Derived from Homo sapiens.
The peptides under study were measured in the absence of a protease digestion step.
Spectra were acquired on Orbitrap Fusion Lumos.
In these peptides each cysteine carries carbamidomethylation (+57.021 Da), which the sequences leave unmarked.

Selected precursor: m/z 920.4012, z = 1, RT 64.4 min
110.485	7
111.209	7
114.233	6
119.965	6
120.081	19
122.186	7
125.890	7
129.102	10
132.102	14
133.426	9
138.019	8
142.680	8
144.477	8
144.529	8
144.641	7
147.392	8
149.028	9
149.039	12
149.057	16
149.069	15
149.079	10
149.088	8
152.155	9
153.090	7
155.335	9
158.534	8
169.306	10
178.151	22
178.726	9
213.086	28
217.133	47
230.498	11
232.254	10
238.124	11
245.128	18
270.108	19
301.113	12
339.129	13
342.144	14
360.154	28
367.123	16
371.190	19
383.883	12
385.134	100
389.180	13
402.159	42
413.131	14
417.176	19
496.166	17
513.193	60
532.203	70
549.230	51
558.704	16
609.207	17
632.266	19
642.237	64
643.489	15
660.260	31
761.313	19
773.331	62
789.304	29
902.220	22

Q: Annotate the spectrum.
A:
- 120.081: imm. F
- 132.102: y(1)
- 217.133: a(2)
- 245.128: b(2)
- 270.108: internal PDG
- 301.113: internal GDQ
- 360.154: b(3)
- 371.190: y(3)-18
- 385.134: internal PDGD
- 389.180: a(4)
- 417.176: b(4)
- 513.193: internal PDGDQ
- 532.203: b(5)
- 632.266: a(6)
- 642.237: internal PDGDQE
- 660.260: b(6)
- 761.313: a(7)
- 773.331: y(7)
- 789.304: b(7)

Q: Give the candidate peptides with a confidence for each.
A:
#1 FPDGDQEL, 99%

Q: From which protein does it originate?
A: Probable RNA-binding protein 23 (RBM23, Q86U06), residues 351 to 358.

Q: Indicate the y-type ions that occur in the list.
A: y1 and y7.